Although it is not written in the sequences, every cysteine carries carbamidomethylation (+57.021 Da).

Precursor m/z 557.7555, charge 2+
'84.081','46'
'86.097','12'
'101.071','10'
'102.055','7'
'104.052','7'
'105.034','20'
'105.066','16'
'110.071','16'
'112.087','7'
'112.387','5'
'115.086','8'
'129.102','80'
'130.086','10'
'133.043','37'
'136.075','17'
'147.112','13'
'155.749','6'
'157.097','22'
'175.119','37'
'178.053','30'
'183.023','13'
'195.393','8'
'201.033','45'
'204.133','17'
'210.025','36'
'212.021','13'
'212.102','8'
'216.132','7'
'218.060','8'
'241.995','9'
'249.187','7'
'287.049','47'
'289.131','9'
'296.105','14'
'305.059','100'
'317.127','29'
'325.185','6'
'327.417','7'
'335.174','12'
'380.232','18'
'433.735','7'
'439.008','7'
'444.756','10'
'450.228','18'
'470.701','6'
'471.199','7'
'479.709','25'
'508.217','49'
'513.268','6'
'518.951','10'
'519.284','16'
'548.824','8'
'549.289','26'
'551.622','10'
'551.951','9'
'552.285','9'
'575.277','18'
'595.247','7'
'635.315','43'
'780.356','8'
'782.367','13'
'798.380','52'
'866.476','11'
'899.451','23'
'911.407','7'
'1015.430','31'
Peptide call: VGCYGDKMGK
Confidence: very strong
PTMs: only the fixed ones
Chemical formula: C46H75N13O15S2
Theoretical neutral mass: 1113.4947 Da
Mass error: +1.6 ppm
Intensity explained: 41%
Bonds covered: 7 of 9
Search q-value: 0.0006
Protein: Versican core protein (VCAN, P13611)
Taxon: Homo sapiens
Measured neutral mass: 1113.496 Da
Assignments:
- a2, 129.102
- y7, 798.380
- y9^2, 508.217
- imm(K-NH3), 84.081
- y6, 635.315
- imm(C(cam)), 133.043
- y9, 1015.430
- b3, 317.127
- y8^2, 479.709
- b2, 157.097
- y2, 204.133
- imm(Y), 136.075
- y1, 147.112
- y3, 335.174
- y1-NH3, 130.086
- a3, 289.131
- y8-NH3^2, 471.199
- imm(M), 104.052
- y8-H2O^2, 470.701

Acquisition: Organisms in this study: Homo sapiens and Mus musculus. enzyme=trypsin. The mass spectrometer used for acquisition was Q Exactive.